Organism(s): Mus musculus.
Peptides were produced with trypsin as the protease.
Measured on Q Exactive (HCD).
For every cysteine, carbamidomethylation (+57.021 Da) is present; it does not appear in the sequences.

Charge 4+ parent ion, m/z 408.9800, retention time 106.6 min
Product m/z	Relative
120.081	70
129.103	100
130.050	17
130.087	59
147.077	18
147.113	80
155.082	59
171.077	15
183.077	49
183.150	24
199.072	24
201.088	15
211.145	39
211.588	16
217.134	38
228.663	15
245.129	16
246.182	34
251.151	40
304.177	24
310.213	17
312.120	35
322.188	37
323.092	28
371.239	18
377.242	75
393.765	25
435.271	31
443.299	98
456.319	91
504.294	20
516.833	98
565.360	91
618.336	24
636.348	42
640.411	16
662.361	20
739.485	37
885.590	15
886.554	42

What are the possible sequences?
1) EAESSPFVERLLKK (confidence 0.99)

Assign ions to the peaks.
{"129.103": "y1-H2O", "516.833": "y8++", "443.299": "y7++", "565.360": "y9++", "147.113": "y1", "377.242": "y9+++", "120.081": "imm(F)", "130.087": "y1-NH3", "183.077": "b2-H2O", "217.134": "internal-PF-CO", "312.120": "b3-H2O", "393.765": "y6++", "245.129": "internal-PF", "885.590": "y7", "201.088": "b2"}
Looks chimeric with: HLAISNMPLVK, 3+, precursor 408.24. Ions: y2 246.182, b2 251.151, b3 322.188, b4 435.271, y4 456.319, b6 636.348